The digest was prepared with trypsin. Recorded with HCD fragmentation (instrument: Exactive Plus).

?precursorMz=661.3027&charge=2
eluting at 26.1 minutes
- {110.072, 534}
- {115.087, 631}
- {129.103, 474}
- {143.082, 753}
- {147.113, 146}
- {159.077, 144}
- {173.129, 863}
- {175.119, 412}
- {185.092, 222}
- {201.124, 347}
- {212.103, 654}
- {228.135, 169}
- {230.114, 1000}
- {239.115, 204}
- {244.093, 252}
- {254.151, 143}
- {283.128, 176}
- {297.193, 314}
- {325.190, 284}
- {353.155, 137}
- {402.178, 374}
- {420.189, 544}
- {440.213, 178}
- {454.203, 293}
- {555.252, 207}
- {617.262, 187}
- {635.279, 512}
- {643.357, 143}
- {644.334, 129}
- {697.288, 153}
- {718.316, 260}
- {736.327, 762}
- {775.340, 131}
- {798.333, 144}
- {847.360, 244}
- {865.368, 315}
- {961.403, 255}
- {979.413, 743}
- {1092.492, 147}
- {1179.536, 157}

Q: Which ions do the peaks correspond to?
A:
230.114	b3+
173.129	internal SL-CO
736.327	y7+
143.082	b2+
979.413	y9+
212.103	b3-H2O+
115.087	a2+
420.189	y3+
110.072	Imm-H
635.279	y6+
402.178	y3-H2O+
201.124	internal SL
865.368	y8+
325.190	b4-H2O+
718.316	y7-H2O+
961.403	y9-H2O+
244.093	internal NE
847.360	y8-H2O+
239.115	internal HT
440.213	b5-NH3+
283.128	y2+
228.135	internal LN
1179.536	y11+
1092.492	y10+
159.077	internal AS
353.155	internal GSAH

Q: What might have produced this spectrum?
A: {"AASLNETGSAHTY": "99%"}

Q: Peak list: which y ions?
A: y2, y3, y6, y7, y8, y9, y10 and y11.

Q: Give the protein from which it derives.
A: Carbon starvation protein CstA (Moth_1963, Q2RH28), residues 594 to 606 (other genes whose proteins hold it: 1).